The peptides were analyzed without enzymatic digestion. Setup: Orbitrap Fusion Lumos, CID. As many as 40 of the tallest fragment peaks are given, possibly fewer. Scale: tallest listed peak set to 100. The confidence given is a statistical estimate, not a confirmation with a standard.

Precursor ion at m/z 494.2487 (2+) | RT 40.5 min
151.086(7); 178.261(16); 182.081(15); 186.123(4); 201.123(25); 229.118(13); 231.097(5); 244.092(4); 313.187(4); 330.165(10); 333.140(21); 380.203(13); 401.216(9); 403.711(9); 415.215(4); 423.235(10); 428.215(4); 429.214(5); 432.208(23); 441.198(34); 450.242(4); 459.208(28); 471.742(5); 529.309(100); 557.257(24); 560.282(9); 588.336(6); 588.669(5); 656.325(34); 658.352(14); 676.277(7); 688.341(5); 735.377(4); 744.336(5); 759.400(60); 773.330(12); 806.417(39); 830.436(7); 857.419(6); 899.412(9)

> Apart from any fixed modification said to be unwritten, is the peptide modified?
No, none to report.

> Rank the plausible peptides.
GELQGHLAY
Posterior probability: 99%
Alternatives: none in contention

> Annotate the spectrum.
y1: 182.081
y7++: 401.216
b8++: 403.711
b4: 428.215
y5: 560.282
y6: 688.341
b7: 735.377
b8: 806.417
Probably co-isolated: DITEPSIGR [z=2] - b2 229.118, b3 330.165, b4 459.208, y5 529.309, y6 658.352, y7 759.400